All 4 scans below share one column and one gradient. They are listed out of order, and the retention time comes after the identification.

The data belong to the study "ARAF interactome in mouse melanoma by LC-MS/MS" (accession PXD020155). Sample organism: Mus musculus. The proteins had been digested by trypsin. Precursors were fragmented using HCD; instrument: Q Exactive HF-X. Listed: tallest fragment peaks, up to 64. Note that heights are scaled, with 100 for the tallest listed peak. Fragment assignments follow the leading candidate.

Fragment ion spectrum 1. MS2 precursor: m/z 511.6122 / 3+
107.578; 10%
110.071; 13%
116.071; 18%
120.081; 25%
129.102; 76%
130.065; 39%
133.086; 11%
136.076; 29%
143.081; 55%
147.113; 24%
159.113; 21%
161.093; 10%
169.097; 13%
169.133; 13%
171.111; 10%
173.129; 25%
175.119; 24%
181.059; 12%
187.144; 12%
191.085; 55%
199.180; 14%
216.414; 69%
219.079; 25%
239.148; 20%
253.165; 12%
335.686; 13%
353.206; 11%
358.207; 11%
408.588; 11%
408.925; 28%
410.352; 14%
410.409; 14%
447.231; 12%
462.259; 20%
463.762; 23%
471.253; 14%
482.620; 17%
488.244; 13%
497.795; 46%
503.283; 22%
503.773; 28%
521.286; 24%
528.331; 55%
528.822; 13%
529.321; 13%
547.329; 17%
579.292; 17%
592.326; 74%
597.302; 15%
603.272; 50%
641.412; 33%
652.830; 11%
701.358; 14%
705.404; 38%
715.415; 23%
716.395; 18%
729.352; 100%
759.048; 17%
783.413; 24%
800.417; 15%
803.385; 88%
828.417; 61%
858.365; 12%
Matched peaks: 147.113 y1+ +K | 521.286 y4+ +AM(ox)R | 592.326 y5+ +A | 705.404 y6+ +L | 353.206 y6++ | 503.283 y9++ +SNV | 729.352 b6+ | 828.417 b7+ +V | 471.253 b8++ +L | 129.102 y1-H2O+ | 641.412 y6-CH4SO+ | 597.302 b5-H2O+ | 462.259 b8-H2O++ | 701.358 a6+
Best candidate: REELSNVLAAM(ox)RK
Estimated probability: 0.99
Retention time: 35.1 min

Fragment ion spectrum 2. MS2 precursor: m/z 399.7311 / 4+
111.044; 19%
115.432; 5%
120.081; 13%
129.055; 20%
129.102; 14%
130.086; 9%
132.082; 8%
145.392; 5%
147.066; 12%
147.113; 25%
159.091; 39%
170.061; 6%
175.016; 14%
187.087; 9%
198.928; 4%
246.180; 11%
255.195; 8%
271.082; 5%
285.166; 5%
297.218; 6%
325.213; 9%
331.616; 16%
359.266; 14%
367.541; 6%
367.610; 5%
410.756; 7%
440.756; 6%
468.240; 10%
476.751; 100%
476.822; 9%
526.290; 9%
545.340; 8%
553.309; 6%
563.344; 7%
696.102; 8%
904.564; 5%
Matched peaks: 147.113 y1+ +K | 246.180 y2+ +V | 359.266 y3+ +L | 545.340 y4+ +W | 563.344 y9++ | 285.166 b2+ +RQ | 476.751 b8++ | 526.290 b9++ +V | 129.102 y1-H2O+ | 130.086 y1-NH3+ | 468.240 b8-NH3++ | 159.091 imm W
Best candidate: RQDALRPDVWLVK
Estimated probability: 0.99
Retention time: 53.7 min

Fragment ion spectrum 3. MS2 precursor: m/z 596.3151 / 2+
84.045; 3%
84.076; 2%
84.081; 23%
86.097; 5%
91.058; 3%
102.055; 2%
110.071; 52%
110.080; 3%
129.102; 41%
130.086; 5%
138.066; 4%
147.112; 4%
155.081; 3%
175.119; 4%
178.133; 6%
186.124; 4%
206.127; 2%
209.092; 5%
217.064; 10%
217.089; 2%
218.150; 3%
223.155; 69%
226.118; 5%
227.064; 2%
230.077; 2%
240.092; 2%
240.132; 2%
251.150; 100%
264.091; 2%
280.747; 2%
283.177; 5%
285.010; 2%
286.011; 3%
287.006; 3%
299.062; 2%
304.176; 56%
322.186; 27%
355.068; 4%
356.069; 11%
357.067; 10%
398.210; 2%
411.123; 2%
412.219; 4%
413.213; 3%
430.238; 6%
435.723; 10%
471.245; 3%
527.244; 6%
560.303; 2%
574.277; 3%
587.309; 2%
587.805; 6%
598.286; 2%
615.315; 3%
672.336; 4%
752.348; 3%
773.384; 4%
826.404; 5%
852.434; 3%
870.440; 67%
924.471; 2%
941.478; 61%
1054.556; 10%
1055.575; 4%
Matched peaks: 175.119 y1+ +R | 430.238 y4+ +PAS | 615.315 y6+ +NA | 672.336 y7+ +G | 773.384 y8+ +T | 870.440 y9+ +P | 435.723 y9++ | 941.478 y10+ +A | 471.245 y10++ | 1054.556 y11+ +L | 251.150 b2+ +HL | 322.186 b3+ +A | 413.213 y4-NH3+ | 598.286 y6-NH3+ | 852.434 y9-H2O+ | 304.176 b3-H2O+ | 223.155 a2+ | 587.309 precursor-H2O++ | 587.805 precursor-NH3++ | 240.132 internal APA | 86.097 imm L/I | 110.071 imm H
Best candidate: HLAPTGNAPASR
Estimated probability: 0.99
Retention time: 21.3 min

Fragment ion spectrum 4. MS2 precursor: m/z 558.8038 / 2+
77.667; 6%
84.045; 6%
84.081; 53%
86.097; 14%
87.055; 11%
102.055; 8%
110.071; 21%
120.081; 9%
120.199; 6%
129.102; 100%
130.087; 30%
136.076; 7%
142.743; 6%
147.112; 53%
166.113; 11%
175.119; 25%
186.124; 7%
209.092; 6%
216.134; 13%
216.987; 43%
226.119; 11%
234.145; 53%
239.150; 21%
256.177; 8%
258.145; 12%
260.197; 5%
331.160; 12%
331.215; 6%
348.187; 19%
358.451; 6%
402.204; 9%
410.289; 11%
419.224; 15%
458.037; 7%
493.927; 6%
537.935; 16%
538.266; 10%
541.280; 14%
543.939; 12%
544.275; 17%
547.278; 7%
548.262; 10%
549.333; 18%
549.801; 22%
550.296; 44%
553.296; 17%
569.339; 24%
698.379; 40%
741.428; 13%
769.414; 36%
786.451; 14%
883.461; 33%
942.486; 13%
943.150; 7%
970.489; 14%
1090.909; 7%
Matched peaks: 147.112 y1+ +K | 234.145 y2+ +S | 348.187 y3+ +N | 419.224 y4+ +A | 548.262 y5+ +E | 256.177 b2+ +VR | 569.339 b5+ +ALE | 698.379 b6+ +E | 769.414 b7+ +A | 883.461 b8+ +N | 970.489 b9+ +S | 129.102 y1-H2O+ | 130.087 y1-NH3+ | 216.134 y2-H2O+ | 331.160 y3-NH3+ | 402.204 y4-NH3+ | 239.150 b2-NH3+ | 741.428 a7+ | 549.801 precursor-H2O++ | 550.296 precursor-NH3++ | 84.045 imm E-H2O | 84.081 imm K-NH3 | 86.097 imm L/I | 87.055 imm N | 102.055 imm E
Best candidate: VRALEEANSK
Estimated probability: 0.99
Retention time: 20.1 min